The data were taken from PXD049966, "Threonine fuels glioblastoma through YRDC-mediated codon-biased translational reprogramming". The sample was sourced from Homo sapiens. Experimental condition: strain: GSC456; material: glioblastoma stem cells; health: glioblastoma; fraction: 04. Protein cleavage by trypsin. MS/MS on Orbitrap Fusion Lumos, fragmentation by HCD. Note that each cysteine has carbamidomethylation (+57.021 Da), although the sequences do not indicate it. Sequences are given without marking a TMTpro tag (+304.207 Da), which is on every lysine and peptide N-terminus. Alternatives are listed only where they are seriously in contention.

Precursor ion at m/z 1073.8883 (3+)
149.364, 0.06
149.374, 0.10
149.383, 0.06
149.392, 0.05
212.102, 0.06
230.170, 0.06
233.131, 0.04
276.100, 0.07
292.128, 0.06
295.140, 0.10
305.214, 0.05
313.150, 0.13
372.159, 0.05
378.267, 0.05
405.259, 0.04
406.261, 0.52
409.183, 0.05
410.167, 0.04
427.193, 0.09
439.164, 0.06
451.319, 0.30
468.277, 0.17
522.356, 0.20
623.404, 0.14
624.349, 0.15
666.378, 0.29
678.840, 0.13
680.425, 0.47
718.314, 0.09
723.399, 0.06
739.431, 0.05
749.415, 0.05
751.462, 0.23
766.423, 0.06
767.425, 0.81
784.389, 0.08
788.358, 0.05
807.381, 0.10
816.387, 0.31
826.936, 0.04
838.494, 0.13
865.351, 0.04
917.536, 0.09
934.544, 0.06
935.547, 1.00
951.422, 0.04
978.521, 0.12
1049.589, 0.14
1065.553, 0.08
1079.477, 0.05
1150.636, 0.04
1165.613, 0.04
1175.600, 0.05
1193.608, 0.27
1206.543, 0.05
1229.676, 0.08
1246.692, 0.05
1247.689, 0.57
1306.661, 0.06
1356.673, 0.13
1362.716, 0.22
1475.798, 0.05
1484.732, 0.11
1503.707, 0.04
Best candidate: TPYTPNSQYQM(+15.99)LLDPTNPSAGTAK 0.99
Formula: C129[13C]14H225N31[15N]4O46S | Intensity explained: 80% | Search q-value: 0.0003 | From protein: MYND-type zinc finger-containing chromatin reader ZMYND8 (ZMYND8, Q9ULU4) | Protein's organism: Homo sapiens
Ion assignments: 212.102 int(PN) | 276.100 int(QM(+15.99)) | 292.128 int(QY) | 295.140 int(TPN-H2O) | 305.214 cleaved tag | 313.150 int(TPN) | 378.267 a1 | 406.261 b1 | 427.193 int(PNSQ) | 439.164 int(YQM(+15.99)) | 451.319 y1 | 468.277 y7^2 | 522.356 y2 | 623.404 y3 | 624.349 y10^2 | 666.378 b3 | 680.425 y4 | 718.314 int(PNSQYQ) | 739.431 a4 | 749.415 b4-H2O | 751.462 y5 | 767.425 b4 | 838.494 y6 | 917.536 y7-H2O | 935.547 y7 | 978.521 b6 | 1049.589 y8 | 1065.553 b7 | 1150.636 y9 | 1165.613 a8 | 1175.600 b8-H2O | 1193.608 b8 | 1229.676 y10-H2O | 1247.689 y10 | 1356.673 b9 | 1362.716 y11 | 1475.798 y12 | 1484.732 b10